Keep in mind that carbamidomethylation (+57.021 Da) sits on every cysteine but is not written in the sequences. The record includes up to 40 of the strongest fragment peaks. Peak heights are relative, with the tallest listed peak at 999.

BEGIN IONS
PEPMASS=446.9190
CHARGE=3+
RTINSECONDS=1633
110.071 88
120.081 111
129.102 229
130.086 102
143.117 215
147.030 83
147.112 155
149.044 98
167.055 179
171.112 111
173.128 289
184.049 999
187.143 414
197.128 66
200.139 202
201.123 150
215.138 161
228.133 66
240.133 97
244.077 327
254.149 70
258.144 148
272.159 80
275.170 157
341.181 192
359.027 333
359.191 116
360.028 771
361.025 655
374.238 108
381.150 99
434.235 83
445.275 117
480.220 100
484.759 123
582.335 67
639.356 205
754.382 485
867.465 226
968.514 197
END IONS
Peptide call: ISGLTIDGHAVGAK [almost certain]
Chemical formula: C58H99N17O19
Precursor mass error: +3.6 ppm
Share of listed intensity explained: 43%
Bonds covered: 11 of 13
Protein match: IgGFc-binding protein (FCGBP, Q9Y6R7)
Position in protein: 367-380
Neutral mass: 1337.735 Da
Residues whose order the peaks leave open: I1-S2, G12-A13
Assigned peaks: 110.071 = H immonium, 129.102 = y1-H2O, 130.086 = y1-NH3, 147.112 = y1, 173.128 = a2, 200.139 = y2-H2O, 201.123 = b2, 228.133 = int. AVG, 240.133 = b3-H2O, 254.149 = int. GLT-H2O, 258.144 = b3, 272.159 = int. GLT, 275.170 = y3, 359.191 = int. SGLT, 374.238 = y4, 381.150 = int. DGHA, 434.235 = y9 2+, 445.275 = y5, 484.759 = y10 2+, 582.335 = y6, 639.356 = y7, 754.382 = y8, 867.465 = y9, 968.514 = y10

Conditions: Organism(s): Homo sapiens. The sample: material: urine; clinical group: healthy; extract: protein fraction (ultrafiltration retentate, digested); fraction: fraction 6; method: LC-MS/MS, Q Exactive. Precursor fragmentation: HCD.